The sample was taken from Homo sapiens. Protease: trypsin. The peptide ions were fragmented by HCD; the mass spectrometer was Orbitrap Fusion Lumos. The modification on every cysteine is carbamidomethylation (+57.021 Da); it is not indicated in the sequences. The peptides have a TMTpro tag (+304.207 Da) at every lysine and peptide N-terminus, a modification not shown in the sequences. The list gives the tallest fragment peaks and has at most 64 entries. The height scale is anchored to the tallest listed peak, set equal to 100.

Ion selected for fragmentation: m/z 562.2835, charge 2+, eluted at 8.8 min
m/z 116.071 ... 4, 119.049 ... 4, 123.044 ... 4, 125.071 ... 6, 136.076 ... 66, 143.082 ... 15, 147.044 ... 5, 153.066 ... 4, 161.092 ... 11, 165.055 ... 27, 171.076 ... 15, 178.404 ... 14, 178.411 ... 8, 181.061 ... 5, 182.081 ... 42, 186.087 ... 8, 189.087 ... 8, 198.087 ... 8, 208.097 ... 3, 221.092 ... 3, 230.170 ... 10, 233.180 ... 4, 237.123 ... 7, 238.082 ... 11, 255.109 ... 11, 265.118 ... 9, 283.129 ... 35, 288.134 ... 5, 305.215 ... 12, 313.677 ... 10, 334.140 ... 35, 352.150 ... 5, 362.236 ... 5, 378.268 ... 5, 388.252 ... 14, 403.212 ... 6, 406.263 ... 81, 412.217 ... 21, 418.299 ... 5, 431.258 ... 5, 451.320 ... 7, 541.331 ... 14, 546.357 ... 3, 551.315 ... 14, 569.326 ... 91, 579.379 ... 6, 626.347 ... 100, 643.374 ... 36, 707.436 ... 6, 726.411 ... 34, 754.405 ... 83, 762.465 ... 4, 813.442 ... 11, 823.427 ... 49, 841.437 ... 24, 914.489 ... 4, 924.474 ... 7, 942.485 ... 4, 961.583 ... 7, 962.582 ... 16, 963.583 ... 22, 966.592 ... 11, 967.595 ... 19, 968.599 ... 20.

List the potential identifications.
TYGQSTY
Assignment confidence: 0.99

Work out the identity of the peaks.
136.076 imm. Y, 161.092 int(ST-CO), 171.076 int(ST-H2O), 182.081 y1, 186.087 int(GQ), 189.087 int(ST), 221.092 int(YG), 265.118 y2-H2O, 283.129 y2, 305.215 tag ion, 352.150 y3-H2O, 378.268 a1, 406.263 b1, 541.331 a2, 551.315 b2-H2O, 569.326 b2, 626.347 b3, 726.411 a4, 754.405 b4, 813.442 a5, 823.427 b5-H2O, 841.437 b5, 914.489 a6, 924.474 b6-H2O, 942.485 b6

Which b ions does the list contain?
b1, b2, b3, b4, b5 and b6.

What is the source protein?
26S proteasome regulatory subunit 7 (PSMC2, P35998), residues 35 to 41.

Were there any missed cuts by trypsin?
Missed cleavages: none.

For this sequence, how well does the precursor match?
Error in ppm: +0.6 (calculated m/z 562.2832).